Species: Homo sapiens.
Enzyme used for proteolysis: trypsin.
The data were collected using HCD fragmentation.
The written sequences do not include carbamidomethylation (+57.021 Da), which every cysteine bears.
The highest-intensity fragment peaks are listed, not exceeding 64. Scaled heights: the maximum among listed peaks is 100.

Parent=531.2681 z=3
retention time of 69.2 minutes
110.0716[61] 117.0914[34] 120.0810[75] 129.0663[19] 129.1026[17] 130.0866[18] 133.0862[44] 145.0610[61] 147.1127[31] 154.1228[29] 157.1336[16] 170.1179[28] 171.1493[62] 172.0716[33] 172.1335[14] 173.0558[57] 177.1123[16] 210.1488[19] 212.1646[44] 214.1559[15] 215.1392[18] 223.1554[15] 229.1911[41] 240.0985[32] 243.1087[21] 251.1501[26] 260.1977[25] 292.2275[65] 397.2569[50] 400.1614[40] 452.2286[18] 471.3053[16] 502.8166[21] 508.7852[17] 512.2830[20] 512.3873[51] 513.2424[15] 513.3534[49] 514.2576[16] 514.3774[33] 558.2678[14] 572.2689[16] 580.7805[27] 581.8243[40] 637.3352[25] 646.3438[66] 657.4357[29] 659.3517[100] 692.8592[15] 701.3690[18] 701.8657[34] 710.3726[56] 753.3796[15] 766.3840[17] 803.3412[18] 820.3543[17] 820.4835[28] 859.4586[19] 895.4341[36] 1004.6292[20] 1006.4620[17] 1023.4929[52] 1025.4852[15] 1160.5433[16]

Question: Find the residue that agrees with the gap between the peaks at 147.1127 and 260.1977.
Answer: The gap comes to 113.0850. The residue that fits is leucine or isoleucine (L/I), residue mass 113.0841.

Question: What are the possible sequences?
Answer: [Carbamyl]-EQEFRSIFDHIK, high

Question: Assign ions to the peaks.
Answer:
immonium H	110.0716
immonium F	120.0810
y1-H2O	129.1026
y1-NH3	130.0866
a1	145.0610
y1	147.1127
b1	173.0558
y2	260.1977
y3	397.2569
int. FDH	400.1614
y4	512.2830
int. IFDH	513.2424
y9++	581.8243
y10-H2O++	637.3352
y10++	646.3438
y5	659.3517
y11-H2O++	701.3690
y11-NH3++	701.8657
y11++	710.3726
b6-NH3	803.3412
b6	820.3543
y7	859.4586

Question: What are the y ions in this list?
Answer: y1, y2, y3, y4, y5, y7, y9, y10 and y11.

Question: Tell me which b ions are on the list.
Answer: b1 and b6.

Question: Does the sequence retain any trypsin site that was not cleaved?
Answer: 1 in total, after R5.